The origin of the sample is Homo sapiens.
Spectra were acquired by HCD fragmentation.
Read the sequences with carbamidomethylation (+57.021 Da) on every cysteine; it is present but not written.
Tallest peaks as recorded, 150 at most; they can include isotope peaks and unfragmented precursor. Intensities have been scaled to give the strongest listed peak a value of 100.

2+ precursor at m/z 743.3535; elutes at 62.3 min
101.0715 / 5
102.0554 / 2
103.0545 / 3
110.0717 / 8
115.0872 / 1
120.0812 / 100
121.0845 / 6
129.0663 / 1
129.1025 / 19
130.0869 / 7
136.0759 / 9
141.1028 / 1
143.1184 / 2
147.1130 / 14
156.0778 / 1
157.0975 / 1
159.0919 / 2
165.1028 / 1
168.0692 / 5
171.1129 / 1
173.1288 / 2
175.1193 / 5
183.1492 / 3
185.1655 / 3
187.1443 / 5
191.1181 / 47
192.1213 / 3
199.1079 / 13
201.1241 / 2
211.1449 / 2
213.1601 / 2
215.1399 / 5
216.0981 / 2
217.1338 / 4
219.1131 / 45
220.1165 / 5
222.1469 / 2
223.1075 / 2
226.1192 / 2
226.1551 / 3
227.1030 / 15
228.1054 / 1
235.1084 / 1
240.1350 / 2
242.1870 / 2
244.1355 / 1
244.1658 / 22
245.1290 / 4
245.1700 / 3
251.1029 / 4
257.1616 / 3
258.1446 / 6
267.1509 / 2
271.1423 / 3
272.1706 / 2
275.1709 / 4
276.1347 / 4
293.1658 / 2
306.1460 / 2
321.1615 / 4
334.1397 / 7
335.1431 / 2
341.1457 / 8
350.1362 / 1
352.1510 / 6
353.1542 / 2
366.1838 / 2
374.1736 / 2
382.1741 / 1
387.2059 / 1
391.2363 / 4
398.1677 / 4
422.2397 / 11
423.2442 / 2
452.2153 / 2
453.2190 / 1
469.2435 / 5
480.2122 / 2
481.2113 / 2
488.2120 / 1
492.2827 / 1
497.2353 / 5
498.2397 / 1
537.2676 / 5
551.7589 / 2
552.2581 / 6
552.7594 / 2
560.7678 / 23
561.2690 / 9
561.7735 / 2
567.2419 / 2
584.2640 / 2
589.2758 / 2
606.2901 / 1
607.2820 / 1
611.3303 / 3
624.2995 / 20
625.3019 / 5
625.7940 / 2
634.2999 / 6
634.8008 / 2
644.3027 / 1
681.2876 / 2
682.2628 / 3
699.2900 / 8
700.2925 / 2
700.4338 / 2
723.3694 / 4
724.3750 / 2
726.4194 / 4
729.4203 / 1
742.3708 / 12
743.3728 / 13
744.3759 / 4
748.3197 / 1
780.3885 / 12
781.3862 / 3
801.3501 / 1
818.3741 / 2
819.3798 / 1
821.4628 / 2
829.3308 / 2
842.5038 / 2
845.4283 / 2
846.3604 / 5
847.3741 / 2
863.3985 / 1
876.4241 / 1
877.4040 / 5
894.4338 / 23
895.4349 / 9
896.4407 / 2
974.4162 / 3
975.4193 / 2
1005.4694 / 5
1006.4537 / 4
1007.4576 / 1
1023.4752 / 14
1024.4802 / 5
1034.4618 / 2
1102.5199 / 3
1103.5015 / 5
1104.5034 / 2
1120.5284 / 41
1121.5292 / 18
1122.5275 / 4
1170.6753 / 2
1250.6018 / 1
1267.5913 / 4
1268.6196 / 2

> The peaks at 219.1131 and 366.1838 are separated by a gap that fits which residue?
They sit 147.0707 apart, and that matches phenylalanine (F) (residue mass 147.0684).

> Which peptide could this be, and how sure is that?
{"AFFPENGVSDFQK": "confident, 99%"}

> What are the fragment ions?
101.0715 immonium Q; 102.0554 immonium E; 120.0812 immonium F; 121.0845 immonium F iso1; 129.1025 y1-H2O; 130.0869 y1-NH3; 147.1130 y1; 157.0975 int. GV; 191.1181 a2; 192.1213 a2 iso1; 199.1079 int. PE-CO; 217.1338 int. FP-CO; 219.1131 b2; 220.1165 b2 iso1; 227.1030 int. PE; 228.1054 int. PE iso1; 245.1290 int. FP; 257.1616 y2-H2O; 258.1446 y2-NH3; 271.1423 int. NGV; 275.1709 y2; 276.1347 int. FQ; 341.1457 int. PEN; 350.1362 int. SDF; 366.1838 b3; 374.1736 int. FPE; 398.1677 int. PENG; 422.2397 y3; 423.2442 y3 iso1; 488.2120 int. FPEN; 497.2353 int. PENGV; 498.2397 int. PENGV iso1; 537.2676 y4; 551.7589 y10-H2O²⁺; 552.2581 y10-NH3²⁺; 552.7594 y10-NH3²⁺ iso1; 560.7678 y10²⁺; 561.2690 y10²⁺ iso1; 561.7735 y10²⁺ iso2; 584.2640 int. PENGVS; 606.2901 y5-H2O; 624.2995 y5; 625.3019 y5 iso1; 625.7940 y11-NH3²⁺; 634.2999 y11²⁺; 634.8008 y11²⁺ iso1; 723.3694 y6; 724.3750 y6 iso1; 780.3885 y7; 781.3862 y7 iso1; 876.4241 y8-H2O; 877.4040 y8-NH3; 894.4338 y8; 895.4349 y8 iso1; 896.4407 y8 iso2; 1005.4694 y9-H2O; 1006.4537 y9-NH3; 1007.4576 y9-NH3 iso1; 1023.4752 y9; 1024.4802 y9 iso1; 1102.5199 y10-H2O; 1103.5015 y10-NH3; 1104.5034 y10-NH3 iso1; 1120.5284 y10; 1121.5292 y10 iso1; 1122.5275 y10 iso2; 1267.5913 y11

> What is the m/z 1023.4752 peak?
It is y9 at m/z 1023.4752: the last 9 residues (ENGVSDFQK), charge 1+.

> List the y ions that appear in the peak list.
y1, y2, y3, y4, y5, y6, y7, y8, y9, y10 and y11.

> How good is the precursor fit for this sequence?
The calculated value is m/z 743.3541, and the resulting error is -0.8 ppm.

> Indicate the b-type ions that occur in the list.
b2 and b3.